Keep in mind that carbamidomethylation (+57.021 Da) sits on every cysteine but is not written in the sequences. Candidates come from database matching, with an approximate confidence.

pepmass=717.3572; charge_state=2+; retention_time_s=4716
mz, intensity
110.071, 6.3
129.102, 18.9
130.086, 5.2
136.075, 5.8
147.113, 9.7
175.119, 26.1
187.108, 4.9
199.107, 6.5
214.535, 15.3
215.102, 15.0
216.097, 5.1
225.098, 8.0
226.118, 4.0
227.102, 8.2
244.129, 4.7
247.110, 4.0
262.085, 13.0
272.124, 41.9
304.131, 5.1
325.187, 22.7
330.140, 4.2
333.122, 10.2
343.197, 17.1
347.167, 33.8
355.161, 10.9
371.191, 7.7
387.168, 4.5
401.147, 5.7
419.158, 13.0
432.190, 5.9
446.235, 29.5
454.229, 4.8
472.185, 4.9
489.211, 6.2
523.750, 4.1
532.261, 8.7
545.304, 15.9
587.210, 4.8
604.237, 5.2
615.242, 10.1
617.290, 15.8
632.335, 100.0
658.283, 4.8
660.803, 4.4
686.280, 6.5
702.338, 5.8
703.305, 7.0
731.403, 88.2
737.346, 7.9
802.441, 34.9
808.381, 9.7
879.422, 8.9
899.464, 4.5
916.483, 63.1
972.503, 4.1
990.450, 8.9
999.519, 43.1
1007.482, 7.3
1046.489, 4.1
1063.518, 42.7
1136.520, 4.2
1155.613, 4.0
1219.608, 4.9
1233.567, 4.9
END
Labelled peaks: 175.119 = y1 +R; 347.167 = y3 +GD; 446.235 = y4 +V; 545.304 = y5 +V; 632.335 = y6 +S; 731.403 = y7 +V; 802.441 = y8 +A; 916.483 = y9 +N; 1063.518 = y10 +M[Oxidation]; 532.261 = y10++; 1219.608 = y12 +GV; 215.102 = b2 +VD; 272.124 = b3 +G; 371.191 = b4 +V; 703.305 = b7 +M[Oxidation]NA; 330.140 = y3-NH3; 899.464 = y9-NH3; 999.519 = y10-CH4SO; 1046.489 = y10-NH3; 523.750 = y10-NH3++; 1155.613 = y12-CH4SO; 454.229 = b5-CH4SO; 615.242 = b6-NH3; 686.280 = b7-NH3; 187.108 = a2; 244.129 = a3; 343.197 = a4; 247.110 = internal VM[Oxidation]; 262.085 = internal M[Oxidation]N; 304.131 = internal GVM[Oxidation]; 333.122 = internal M[Oxidation]NA; 419.158 = internal DGVM[Oxidation]; 432.190 = internal VM[Oxidation]NA
Ranked matches:
* VDGVM[Oxidation]NAVSVVGDR, 99%
Modified residues: oxidation on M5
Chemical formula: C58H100N18O22S
Precursor mass error: +1.3 ppm
Intensity explained: 74%
Backbone bonds with an ion: 11 of 13
Neutral mass: 1432.700 Da
Residues the ladder does not order: V1-D2, G12-D13

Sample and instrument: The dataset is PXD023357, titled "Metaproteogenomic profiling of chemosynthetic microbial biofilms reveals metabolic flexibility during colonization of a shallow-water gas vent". enzyme=trypsin.